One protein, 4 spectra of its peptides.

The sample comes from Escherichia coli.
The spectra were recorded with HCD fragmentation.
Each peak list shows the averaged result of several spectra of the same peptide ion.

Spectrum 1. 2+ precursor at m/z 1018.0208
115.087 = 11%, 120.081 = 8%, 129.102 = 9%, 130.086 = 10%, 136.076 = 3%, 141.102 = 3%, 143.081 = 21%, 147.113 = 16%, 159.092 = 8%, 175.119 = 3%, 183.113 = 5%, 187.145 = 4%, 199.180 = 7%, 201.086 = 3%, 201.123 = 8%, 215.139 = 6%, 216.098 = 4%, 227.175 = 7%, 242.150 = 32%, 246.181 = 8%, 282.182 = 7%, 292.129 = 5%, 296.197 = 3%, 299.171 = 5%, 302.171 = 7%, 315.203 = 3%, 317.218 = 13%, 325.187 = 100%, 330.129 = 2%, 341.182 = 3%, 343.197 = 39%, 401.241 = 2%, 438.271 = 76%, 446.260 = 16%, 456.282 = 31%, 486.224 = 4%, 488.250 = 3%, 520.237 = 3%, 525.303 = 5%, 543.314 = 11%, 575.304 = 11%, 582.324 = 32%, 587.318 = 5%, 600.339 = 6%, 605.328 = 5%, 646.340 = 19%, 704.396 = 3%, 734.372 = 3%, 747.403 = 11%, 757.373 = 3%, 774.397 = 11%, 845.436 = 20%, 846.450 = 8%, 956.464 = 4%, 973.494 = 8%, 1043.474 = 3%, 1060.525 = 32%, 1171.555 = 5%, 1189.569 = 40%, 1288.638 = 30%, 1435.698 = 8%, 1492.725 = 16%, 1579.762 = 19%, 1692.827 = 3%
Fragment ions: 325.187 (b3-H2O), 438.271 (b4-H2O), 1189.569 (y11), 343.197 (b3), 242.150 (b2), 582.324 (b6-H2O), 1060.525 (y10), 456.282 (b4), 1288.638 (y12), 143.081 (b1), 845.436 (y8), 646.340 (y6), 1579.762 (y15), 1492.725 (y14), 147.113 (y1), 446.260 (y4), 317.218 (y3), 747.403 (b7), 115.087 (a1), 575.304 (y5), 774.397 (y7), 543.314 (b5), 130.086 (y1-NH3), 129.102 (y1-H2O), 973.494 (y9), 1435.698 (y13), 201.123 (int(VT)), 246.181 (y2), 846.450 (y8 isotope), 120.081 (F immonium), 302.171 (int(TLS)), 600.339 (b6), 215.139 (int(TL)), 1171.555 (y11-H2O), 183.113 (int(VT-H2O)), 525.303 (b5-H2O), 292.129 (int(SGF)), 956.464 (y9-NH3), 216.098 (int(SQ)), 187.145 (int(TL-CO)), 757.373 (y7-NH3), 201.086 (int(AE)), 315.203 (a3), 330.129 (int(AEE)), 401.241 (int(VTLS))
Candidate: [Carbamyl]-VVTLSGFVESQAQAEEAVK
P(correct): 0.99

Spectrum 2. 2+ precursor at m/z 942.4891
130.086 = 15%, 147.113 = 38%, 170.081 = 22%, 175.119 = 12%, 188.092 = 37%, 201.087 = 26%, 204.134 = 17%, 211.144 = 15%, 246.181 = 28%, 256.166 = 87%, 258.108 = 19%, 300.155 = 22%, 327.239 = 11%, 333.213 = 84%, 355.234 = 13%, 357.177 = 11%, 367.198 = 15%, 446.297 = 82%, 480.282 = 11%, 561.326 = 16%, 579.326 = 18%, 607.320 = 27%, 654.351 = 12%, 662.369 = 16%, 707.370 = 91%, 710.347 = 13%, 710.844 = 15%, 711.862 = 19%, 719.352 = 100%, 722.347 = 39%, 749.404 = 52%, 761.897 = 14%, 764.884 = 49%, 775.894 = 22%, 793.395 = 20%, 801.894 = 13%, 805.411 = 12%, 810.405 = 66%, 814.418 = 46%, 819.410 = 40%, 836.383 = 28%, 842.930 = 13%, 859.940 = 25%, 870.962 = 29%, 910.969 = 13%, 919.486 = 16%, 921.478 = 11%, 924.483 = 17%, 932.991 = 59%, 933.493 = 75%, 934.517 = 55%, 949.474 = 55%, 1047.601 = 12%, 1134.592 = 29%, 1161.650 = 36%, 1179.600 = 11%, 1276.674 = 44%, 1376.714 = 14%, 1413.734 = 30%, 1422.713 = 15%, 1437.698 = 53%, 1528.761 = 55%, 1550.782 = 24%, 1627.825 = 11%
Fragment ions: 256.166 (b3), 333.213 (y3), 446.297 (y4), 949.474 (b9), 749.404 (y7), 722.347 (b7), 147.113 (y1), 246.181 (y2), 836.383 (b8), 607.320 (b6), 579.326 (a6), 662.369 (y6), 561.326 (y5), 130.086 (y1-NH3), 710.844 (b13-H2O 2+), 355.234 (b4), 921.478 (a9), 327.239 (a4)
Candidate: AALVDHDNIK[Carboxymethyl]STDISVK
P(correct): 0.99

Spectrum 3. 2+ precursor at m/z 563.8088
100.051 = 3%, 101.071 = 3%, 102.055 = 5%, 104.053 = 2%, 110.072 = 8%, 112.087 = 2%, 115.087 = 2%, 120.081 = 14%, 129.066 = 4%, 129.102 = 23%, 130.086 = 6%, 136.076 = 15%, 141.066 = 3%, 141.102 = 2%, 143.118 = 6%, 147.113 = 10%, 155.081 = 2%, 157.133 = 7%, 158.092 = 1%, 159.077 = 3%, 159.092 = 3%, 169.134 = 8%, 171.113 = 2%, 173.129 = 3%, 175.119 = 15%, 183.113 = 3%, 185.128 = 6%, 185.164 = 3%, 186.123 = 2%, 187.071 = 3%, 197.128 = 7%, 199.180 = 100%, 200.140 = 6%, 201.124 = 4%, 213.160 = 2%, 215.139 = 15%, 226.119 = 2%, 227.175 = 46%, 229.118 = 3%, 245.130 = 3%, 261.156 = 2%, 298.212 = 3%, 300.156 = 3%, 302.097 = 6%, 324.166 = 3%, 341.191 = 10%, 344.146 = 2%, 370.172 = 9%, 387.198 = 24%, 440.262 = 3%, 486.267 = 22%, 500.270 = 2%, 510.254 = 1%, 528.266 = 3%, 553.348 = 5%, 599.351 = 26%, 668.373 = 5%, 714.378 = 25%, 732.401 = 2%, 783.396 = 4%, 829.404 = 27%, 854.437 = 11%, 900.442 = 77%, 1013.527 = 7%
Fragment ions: 199.180 (a2), 900.442 (y8), 227.175 (b2), 829.404 (y7), 599.351 (y5), 714.378 (y6), 387.198 (y3), 486.267 (y4), 175.119 (y1), 370.172 (y3-NH3), 169.134 (int(VP-CO)), 197.128 (int(VP)), 1013.527 (y9), 157.133 (int(LA-CO)), 185.128 (int(LA)), 302.097 (int(ADD)), 201.124 (int(DI-CO)), 187.071 (int(AD)), 298.212 (b3), 159.077 (int(AD-CO)), 229.118 (int(DI)), 185.164 (int(IV-CO)), 300.156 (int(LAD)), 528.266 (b5), 344.146 (int(DDI)), 500.270 (a5), 112.087 (R-NH3 immonium), 213.160 (int(IV)), 158.092 (y1-NH3), 510.254 (b5-H2O)
Candidate: LLADDIVPS[Formyl]R
P(correct): 0.99

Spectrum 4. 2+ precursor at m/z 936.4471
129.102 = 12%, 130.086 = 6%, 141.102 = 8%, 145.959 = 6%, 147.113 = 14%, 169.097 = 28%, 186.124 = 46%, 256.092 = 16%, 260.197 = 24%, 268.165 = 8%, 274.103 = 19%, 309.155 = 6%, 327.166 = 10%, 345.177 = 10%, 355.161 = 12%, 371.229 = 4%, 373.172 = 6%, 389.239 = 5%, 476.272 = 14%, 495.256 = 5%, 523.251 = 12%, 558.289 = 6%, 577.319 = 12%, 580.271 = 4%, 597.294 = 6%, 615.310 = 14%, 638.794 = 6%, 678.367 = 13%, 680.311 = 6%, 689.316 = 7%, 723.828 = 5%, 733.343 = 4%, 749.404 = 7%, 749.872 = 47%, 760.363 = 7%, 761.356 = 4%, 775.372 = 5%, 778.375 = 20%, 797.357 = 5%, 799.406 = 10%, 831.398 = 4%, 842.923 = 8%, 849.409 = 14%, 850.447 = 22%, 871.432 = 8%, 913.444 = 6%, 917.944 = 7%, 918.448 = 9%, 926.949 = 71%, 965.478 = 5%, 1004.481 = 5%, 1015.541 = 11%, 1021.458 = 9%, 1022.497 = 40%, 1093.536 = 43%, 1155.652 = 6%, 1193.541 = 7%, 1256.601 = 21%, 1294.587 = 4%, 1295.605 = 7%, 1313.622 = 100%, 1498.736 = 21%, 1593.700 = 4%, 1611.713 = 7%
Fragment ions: 1313.622 (y13), 1093.536 (y11), 1022.497 (y10), 260.197 (y2), 850.447 (y8), 1256.601 (y12), 274.103 (b3), 256.092 (b3-H2O), 147.113 (y1), 476.272 (y4), 678.367 (y6), 577.319 (y5), 355.161 (b4-H2O), 129.102 (y1-H2O), 345.177 (a4), 749.404 (y7), 130.086 (y1-NH3), 373.172 (b4), 965.478 (y9), 1004.481 (y10-H2O), 389.239 (y3), 371.229 (y3-H2O)
Candidate: EGSVK[Carboxymethyl]GYAGDTATTSEIK
P(correct): 0.99

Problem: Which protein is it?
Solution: Osmotically-inducible protein Y (osmY, P0AFH8).

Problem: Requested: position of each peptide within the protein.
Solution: AALVDHDNIKSTDISVK (65-81), VVTLSGFVESQAQAEEAVK (86-104), EGSVKGYAGDTATTSEIK (126-143), LLADDIVPSR (146-155).

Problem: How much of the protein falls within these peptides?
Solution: Residues covered: 64; residues in the protein: 201; coverage: 32%.